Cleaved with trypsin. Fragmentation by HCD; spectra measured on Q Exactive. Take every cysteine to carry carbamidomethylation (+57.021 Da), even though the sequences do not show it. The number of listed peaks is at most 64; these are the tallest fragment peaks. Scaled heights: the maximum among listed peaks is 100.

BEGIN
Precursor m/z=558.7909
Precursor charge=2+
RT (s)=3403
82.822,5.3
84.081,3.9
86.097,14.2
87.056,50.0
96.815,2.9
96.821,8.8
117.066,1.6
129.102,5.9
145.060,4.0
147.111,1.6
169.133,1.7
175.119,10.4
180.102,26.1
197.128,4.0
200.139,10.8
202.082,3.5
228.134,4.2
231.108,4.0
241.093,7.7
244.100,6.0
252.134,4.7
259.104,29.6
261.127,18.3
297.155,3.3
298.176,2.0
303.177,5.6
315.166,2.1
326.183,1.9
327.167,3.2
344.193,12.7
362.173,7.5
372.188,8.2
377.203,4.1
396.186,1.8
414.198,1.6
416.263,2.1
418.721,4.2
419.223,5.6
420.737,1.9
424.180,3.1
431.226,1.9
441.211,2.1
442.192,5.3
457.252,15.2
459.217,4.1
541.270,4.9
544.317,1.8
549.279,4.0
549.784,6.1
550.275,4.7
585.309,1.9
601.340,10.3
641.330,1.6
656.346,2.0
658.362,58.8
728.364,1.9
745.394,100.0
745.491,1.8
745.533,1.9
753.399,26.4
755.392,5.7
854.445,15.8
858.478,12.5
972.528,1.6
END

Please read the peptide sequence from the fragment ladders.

Precursor m/z = 558.7909, charge = 2+, neutral mass = 1115.567 Da.

y series (read from the C-terminus; start 19.018, water plus a proton):
y1 175.119: +156.101 = R
y2 303.177: +128.058 = Q
y3 416.263: +113.086 = L/I
y4 544.317: +128.054 = Q
y5 601.340: +57.023 = G
y6 658.362: +57.022 = G
y7 745.394: +87.032 = S
y8 858.478: +113.084 = L/I
y9 972.528: +114.050 = N
Whole peptide (MH+) minus the last y ion: 144.05 = perhaps G + S (order unknown)

b ions: N-terminus first, starting mass one proton (1.007):
b2 145.060: +144.053 = perhaps G + S (order unknown)
b3 259.104: +114.044 = N
b4 372.188: +113.084 = L/I
b5 459.217: +87.029 = S

Result: (144.053 Da)NLSGGQLQR, incomplete where a mass is shown. L = Leu or Ile.

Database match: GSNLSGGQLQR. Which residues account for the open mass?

144.053 Da is GS, whose residues add up to 144.053.
The whole peptide comes to 1115.568 Da, against 1115.567 measured.

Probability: 99%
Peak identities:
immonium L/I	86.097
immonium N	87.056
a2	117.066
b2	145.060
y1	175.119
int NL-28	200.139
int SN	202.082
int NL	228.134
a3	231.108
b3-18	241.093
b3	259.104
int SNL-18	297.155
y2	303.177
int SNL	315.166
a4	344.193
b4	372.188
y3	416.263
y8-18(2+)	420.737
a5	431.226
b5-18	441.211
b5-17	442.192
b5	459.217
y4	544.317
parent-18(2+)	549.784
parent-17(2+)	550.275
y5	601.340
y6-17	641.330
y6	658.362
y7-17	728.364
y7	745.394
y8	858.478
y9	972.528
Apparently also in the isolation window: LM[Oxidation]TPAQPQGR, charge 2, m/z 557.79; its peaks: b2 261.127, b3 362.173, y4 457.252, y5 585.309, y6 656.346, y7 753.399, y8 854.445